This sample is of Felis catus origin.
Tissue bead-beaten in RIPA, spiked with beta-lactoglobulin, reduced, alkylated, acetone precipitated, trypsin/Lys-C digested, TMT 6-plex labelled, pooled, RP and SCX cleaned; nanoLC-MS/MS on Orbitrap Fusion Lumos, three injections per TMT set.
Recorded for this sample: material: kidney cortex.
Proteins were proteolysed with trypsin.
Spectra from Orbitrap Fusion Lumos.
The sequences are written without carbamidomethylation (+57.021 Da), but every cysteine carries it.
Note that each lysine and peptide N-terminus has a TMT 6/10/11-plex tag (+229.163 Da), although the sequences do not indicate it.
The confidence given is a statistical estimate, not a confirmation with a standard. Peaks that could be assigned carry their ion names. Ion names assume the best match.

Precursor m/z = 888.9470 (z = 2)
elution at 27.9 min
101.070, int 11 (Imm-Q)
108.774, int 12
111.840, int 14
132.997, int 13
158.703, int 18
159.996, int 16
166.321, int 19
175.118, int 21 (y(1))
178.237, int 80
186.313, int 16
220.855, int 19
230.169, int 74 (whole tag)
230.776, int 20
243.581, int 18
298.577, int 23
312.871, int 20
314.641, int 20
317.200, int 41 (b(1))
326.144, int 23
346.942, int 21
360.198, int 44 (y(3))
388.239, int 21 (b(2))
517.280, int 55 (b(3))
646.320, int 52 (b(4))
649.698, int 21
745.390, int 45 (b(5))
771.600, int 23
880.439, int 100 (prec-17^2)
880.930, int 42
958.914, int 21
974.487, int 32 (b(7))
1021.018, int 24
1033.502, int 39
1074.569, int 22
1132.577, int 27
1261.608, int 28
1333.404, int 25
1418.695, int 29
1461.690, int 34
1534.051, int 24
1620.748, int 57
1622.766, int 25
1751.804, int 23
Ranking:
* SAEEVTQVSQEGQR, very strong
Modifications: only the fixed ones; Elemental formula: C69[13C]4H122N21[15N]O29; Matched intensity: 38%; Protein match: enoyl-CoA hydratase (HADHA, A0ABI7XMS2); Protein positions: 112-125